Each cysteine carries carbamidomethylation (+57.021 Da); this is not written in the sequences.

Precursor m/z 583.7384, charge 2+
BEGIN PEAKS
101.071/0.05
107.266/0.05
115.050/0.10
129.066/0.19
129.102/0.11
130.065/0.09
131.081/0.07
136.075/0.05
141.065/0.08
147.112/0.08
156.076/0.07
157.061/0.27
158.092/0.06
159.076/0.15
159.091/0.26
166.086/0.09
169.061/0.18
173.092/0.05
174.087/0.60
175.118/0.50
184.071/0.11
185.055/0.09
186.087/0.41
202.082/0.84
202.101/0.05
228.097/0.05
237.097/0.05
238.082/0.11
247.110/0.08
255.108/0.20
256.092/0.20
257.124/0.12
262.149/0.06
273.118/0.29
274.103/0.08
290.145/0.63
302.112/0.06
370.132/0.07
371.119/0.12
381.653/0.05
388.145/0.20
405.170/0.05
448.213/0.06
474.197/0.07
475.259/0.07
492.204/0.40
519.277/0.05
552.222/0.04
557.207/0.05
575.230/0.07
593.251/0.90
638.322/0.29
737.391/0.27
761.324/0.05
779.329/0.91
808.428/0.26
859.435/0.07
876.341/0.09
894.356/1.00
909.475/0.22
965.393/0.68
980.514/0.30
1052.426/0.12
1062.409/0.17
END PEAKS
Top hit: NSADWTSDDR (confidence 99%)
Calculated mass: 1165.4636 Da; Error: -1.2 ppm; Share of listed intensity explained: 68%; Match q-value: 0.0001; Species: Marchantia polymorpha; Order not fixed by the main ion series: none
Matched peaks: internal SA-CO (131.081), internal SA-H2O (141.065), y1-NH3 (158.092), internal SA (159.076), immonium W (159.091), a2 (174.087), y1 (175.118), b2-H2O (184.071), b2-NH3 (185.055), b2 (202.082), b3-H2O (255.108), b3-NH3 (256.092), b3 (273.118), internal SAD (274.103), y2 (290.145), internal DW (302.112), b4-H2O (370.132), b4-NH3 (371.119), y6-NH3^2 (381.653), b4 (388.145), y3 (405.170), y4-H2O (474.197), y4 (492.204), y5 (593.251), y6-H2O (761.324), y6 (779.329), y7-H2O (876.341), y7 (894.356), y8 (965.393), y9 (1052.426)
Probable second peptide in the scan: GQATAVYQTAR, 2+, precursor 583.30. Ions: b2 (186.087), b3 (257.124), y4 (475.259), y5 (638.322), y6 (737.391), y7 (808.428), y8 (909.475), y9 (980.514)

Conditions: Sampled organism(s): Marchantia polymorpha. Experimental condition: run type: fraction series; material: thallus with rhizoids; pooled conditions: Tak-1, Tak-2, Mpfer-1, Mpmri-1; extract: strong cation exchange fractionation; fraction: SCX fraction 5. The enzyme used for digestion was trypsin. Peptides were fragmented with HCD and the spectra were recorded on Q Exactive Plus.